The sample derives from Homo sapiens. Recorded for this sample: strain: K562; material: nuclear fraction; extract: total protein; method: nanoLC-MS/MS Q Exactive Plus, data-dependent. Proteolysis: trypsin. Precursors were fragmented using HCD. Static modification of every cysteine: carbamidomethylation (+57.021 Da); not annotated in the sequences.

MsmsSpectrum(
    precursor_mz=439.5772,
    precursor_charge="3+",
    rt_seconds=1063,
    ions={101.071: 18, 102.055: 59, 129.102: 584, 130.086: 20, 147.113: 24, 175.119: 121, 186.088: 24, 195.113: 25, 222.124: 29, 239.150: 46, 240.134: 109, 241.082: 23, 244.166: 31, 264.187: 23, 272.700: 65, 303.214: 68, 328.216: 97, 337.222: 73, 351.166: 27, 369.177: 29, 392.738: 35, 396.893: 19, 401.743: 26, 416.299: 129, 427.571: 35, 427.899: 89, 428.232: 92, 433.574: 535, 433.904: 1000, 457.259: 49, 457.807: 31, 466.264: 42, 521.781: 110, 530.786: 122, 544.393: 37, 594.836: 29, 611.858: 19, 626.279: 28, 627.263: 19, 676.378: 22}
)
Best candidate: QKEEEEKLKR
Estimated confidence: high
Alternatives: none
Modified residues: none; Theoretical neutral mass: 1315.7096 Da; Error: +0.1 ppm; Protein match: Ribosome biogenesis protein BMS1 homolog (BMS1, Q14692); Residues: 1241-1250; Species: Homo sapiens
Marked peaks: 175.119 -> y(1) | 303.214 -> y(2) | 416.299 -> y(3) | 544.393 -> y(4) | 272.700 -> y(4)++ | 337.222 -> y(5)++ | 401.743 -> y(6)++ | 466.264 -> y(7)++ | 530.786 -> y(8)++ | 594.836 -> y(9)++ | 396.893 -> y(9)+++ | 264.187 -> y(4)-NH3++ | 328.216 -> y(5)-H2O++ | 392.738 -> y(6)-H2O++ | 457.259 -> y(7)-H2O++ | 521.781 -> y(8)-H2O++ | 239.150 -> b(2)-H2O | 240.134 -> b(2)-NH3 | 369.177 -> b(3)-NH3 | 626.279 -> b(5)-H2O | 627.263 -> b(5)-NH3 | 101.071 -> a(1) | 433.574 -> prec-H2O+++ | 433.904 -> prec-NH3+++ | 102.055 -> imm. E